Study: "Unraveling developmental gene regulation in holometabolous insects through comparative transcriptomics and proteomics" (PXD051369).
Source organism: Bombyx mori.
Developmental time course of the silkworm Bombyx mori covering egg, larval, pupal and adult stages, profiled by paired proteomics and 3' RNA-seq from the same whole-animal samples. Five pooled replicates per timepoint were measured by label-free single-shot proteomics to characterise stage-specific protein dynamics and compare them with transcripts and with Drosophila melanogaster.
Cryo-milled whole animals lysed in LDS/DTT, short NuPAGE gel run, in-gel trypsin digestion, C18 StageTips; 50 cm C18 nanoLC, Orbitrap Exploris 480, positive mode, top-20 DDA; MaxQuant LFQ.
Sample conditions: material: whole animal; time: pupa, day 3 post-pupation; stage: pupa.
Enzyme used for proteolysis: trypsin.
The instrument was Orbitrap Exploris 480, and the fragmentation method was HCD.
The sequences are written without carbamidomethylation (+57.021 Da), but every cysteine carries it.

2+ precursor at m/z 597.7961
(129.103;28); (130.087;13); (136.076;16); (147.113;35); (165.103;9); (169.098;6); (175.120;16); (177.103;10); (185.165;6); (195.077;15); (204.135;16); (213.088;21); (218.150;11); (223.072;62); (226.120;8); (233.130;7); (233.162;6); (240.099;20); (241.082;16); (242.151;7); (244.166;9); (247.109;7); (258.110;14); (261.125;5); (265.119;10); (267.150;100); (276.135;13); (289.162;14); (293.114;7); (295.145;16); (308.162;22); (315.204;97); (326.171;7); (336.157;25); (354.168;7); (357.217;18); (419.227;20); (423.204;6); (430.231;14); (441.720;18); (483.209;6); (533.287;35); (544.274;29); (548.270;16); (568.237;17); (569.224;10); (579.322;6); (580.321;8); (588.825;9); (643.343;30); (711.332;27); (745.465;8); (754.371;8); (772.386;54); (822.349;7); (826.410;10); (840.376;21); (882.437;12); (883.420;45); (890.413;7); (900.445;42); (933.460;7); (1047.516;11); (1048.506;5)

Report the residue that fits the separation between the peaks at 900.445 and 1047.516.
Peak-to-peak difference 147.071; matches phenylalanine (F), residue mass 147.068.

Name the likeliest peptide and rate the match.
FFQEVNDPAK
Probability correct: 99%
Next best: none

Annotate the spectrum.
147.113,y1
218.150,y2
315.204,y3
430.231,y4
544.274,y5
643.343,y6
772.386,y7
900.445,y8
1047.516,y9
295.145,b2
423.204,b3
129.103,y1-H2O
130.087,y1-NH3
754.371,y7-H2O
882.437,y8-H2O
883.420,y8-NH3
441.720,y8-H2O^2+
267.150,a2
169.098,int(PA)
213.088,int(DP)
240.099,int(QE-H2O)
258.110,int(QE)
276.135,int(FQ)